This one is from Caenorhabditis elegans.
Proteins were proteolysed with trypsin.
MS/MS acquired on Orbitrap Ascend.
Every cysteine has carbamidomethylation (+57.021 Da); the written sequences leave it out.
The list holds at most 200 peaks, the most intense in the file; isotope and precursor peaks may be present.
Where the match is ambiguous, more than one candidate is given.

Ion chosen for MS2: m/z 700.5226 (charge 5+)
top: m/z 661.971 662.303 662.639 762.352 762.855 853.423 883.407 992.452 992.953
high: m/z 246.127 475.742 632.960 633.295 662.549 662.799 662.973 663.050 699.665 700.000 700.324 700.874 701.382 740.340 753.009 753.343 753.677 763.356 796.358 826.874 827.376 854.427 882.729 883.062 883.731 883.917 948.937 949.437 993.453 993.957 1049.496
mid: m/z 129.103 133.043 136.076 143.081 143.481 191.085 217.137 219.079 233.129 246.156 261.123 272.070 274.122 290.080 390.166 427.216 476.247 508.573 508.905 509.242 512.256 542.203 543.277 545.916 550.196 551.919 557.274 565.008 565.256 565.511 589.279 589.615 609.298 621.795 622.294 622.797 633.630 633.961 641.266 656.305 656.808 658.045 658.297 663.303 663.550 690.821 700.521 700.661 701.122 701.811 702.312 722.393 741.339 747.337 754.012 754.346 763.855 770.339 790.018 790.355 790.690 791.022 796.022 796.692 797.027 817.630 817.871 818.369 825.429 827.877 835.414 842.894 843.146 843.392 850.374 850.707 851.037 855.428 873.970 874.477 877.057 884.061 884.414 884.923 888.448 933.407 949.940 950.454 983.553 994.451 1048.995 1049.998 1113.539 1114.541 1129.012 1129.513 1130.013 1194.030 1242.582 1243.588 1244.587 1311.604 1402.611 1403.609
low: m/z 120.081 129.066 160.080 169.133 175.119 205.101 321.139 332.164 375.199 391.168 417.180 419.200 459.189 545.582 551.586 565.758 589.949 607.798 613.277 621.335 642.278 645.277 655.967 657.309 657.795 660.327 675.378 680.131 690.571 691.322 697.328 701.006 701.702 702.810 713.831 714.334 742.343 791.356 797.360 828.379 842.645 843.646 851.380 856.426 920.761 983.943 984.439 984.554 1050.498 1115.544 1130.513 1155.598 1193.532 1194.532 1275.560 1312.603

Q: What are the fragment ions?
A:
133.043,imm C(cam)
136.076,imm Y
175.119,y1
191.085,internal-SM-28
205.101,a2
219.079,internal-SM
233.129,internal-PY-28
246.127,internal-CI-28
246.156,y2
261.123,internal-PY
272.070,internal-EC-18
274.122,internal-CI
290.080,internal-EC
321.139,b6^2
332.164,internal-ISM
375.199,y3
390.166,internal-PYE
391.168,internal-PYE isotope
427.216,b8^2
475.742,b9^2
476.247,b9^2 isotope
508.573,y12^3
508.905,y12^3 isotope
509.242,y12^3 2nd isotope
512.256,y4
542.203,b5
550.196,internal-PYEC
551.586,y13^3
551.919,y13^3 isotope
557.274,b10^2
589.279,y14^3
589.615,y14^3 isotope
589.949,y14^3 2nd isotope
613.277,a6
621.795,b11^2
622.294,b11^2 isotope
622.797,b11^2 2nd isotope
632.960,y15^3
633.295,y15^3 isotope
633.630,y15^3 2nd isotope
633.961,y15^3 3rd isotope
641.266,b6
661.971,y16^3
662.303,y16^3 isotope
662.639,y16^3 2nd isotope
662.973,y16^3 3rd isotope
700.521,p^5
713.831,y11^2
714.334,y11^2 isotope
740.340,b7
741.339,b7 isotope
742.343,b7 2nd isotope
753.009,y18^3
753.343,y18^3 isotope
753.677,y18^3 2nd isotope
754.012,y18^3 3rd isotope
762.352,y12^2
762.855,y12^2 isotope
763.356,y12^2 2nd isotope
763.855,y12^2 3rd isotope
770.339,y6
796.022,y19^3
796.358,y19^3 isotope
796.692,y19^3 2nd isotope
797.027,y19^3 3rd isotope
817.871,y13-18^2
818.369,y13-18^2 isotope
825.429,a8
826.874,y13^2
827.376,y13^2 isotope
827.877,y13^2 2nd isotope
828.379,y13^2 3rd isotope
835.414,b8-18
850.374,y20^3
850.707,y20^3 isotope
851.037,y20^3 2nd isotope
853.423,b8
854.427,b8 isotope
855.428,b8 2nd isotope
856.426,b8 3rd isotope
882.729,y21^3
883.062,y21^3 isotope
933.407,y7
948.937,y15^2
949.437,y15^2 isotope
949.940,y15^2 2nd isotope
983.943,y16-17^2
984.439,y16-17^2 isotope
992.452,y16^2
992.953,y16^2 isotope
993.453,y16^2 2nd isotope
993.957,y16^2 3rd isotope
1048.995,y17^2
1049.496,y17^2 isotope
1049.998,y17^2 2nd isotope
1050.498,y17^2 3rd isotope
1113.539,b10
1114.541,b10 isotope
1115.544,b10 2nd isotope
1129.012,y18^2
1129.513,y18^2 isotope
1130.013,y18^2 2nd isotope
1130.513,y18^2 3rd isotope
1193.532,y19^2
1194.030,y19^2 isotope
1194.532,y19^2 2nd isotope
1242.582,b11
1243.588,b11 isotope
1244.587,b11 2nd isotope
1402.611,b12
1403.609,b12 isotope

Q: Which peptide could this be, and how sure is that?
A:
1. MTDGHVVLPYECISMIEPHREAYEEHEAR (near certain)

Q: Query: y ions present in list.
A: y1, y2, y3, y4, y6, y7, y11, y12, y13, y14, y15, y16, y17, y18, y19, y20 and y21.

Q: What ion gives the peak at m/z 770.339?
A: m/z 770.339 corresponds to y6, i.e. the last 6 residues (EEHEAR), charge 1+.

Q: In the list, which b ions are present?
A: b5, b6, b7, b8, b9, b10, b11 and b12.

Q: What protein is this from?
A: Chromosome condensation protein dpy-27 (dpy-27, P48996), residues 1083 to 1111.